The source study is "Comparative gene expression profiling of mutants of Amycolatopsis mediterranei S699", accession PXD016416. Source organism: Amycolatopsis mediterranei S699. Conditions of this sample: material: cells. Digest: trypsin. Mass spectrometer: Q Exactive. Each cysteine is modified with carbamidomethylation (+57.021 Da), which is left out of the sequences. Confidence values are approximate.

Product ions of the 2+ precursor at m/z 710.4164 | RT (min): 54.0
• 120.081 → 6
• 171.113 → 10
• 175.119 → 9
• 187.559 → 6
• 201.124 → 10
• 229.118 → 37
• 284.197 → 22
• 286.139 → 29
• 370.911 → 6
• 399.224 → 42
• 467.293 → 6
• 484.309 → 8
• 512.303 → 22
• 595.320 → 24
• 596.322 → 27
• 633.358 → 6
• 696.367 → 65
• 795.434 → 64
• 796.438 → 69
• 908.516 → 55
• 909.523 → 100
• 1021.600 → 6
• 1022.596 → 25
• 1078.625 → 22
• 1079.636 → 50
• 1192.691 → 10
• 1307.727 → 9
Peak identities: int LG at 171.113, y1 at 175.119, a2 at 201.124, b2 at 229.118, int LGL at 284.197, int DLG at 286.139, b4 at 399.224, a5 at 484.309, b5 at 512.303, y5 at 595.320, y6 at 696.367, y7 at 795.434, y8 at 908.516, y9 at 1021.600, y10 at 1078.625
ID: IDLGLLVTGVTYR, 0.99
Formula: C65H110N16O19; Error: +3.5 ppm; Explained intensity: 57%; Bond coverage: 8 of 12; Measured neutral mass: 1418.818 Da